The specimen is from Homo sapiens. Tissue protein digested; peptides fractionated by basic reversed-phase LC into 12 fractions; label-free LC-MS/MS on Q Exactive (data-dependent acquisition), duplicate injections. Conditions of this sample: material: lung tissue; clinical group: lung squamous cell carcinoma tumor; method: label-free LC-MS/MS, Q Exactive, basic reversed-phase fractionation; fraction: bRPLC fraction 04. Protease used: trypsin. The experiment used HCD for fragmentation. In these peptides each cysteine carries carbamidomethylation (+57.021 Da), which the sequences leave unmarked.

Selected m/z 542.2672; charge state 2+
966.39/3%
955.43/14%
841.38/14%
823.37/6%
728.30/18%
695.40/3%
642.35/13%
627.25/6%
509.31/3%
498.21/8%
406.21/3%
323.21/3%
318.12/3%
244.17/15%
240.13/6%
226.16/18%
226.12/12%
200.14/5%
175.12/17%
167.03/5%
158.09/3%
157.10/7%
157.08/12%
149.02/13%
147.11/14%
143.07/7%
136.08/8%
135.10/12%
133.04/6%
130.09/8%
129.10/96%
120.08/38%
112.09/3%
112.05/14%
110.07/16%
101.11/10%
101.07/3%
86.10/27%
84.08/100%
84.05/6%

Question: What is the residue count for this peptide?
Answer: Length: 8 residues.

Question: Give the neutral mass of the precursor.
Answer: The value is 1082.520 Da, the product of (m/z − 1.00728) and 2.

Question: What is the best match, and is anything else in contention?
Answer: KNITEYCR (confident, 99%)

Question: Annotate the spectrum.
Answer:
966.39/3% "none"
955.43/14% "y7"
841.38/14% "y6"
823.37/6% "y6-H2O"
728.30/18% "y5"
695.40/3% "none"
642.35/13% "none"
627.25/6% "y4"
509.31/3% "none"
498.21/8% "y3"
406.21/3% "none"
323.21/3% "none"
318.12/3% "y2-NH3"
244.17/15% "none"
240.13/6% "none"
226.16/18% "none"
226.12/12% "b2-NH3"
200.14/5% "none"
175.12/17% "y1"
167.03/5% "none"
158.09/3% "y1-NH3"
157.10/7% "none"
157.08/12% "none"
149.02/13% "none"
147.11/14% "none"
143.07/7% "none"
136.08/8% "immonium Y"
135.10/12% "none"
133.04/6% "immonium C(cam)"
130.09/8% "none"
129.10/96% "none"
120.08/38% "none"
112.09/3% "immonium R-NH3"
112.05/14% "none"
110.07/16% "none"
101.11/10% "a1"
101.07/3% "none"
86.10/27% "immonium L/I"
84.08/100% "immonium K-NH3"
84.05/6% "immonium E-H2O"

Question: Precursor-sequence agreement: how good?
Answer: theoretical_mz=542.2662; error=+1.8 ppm.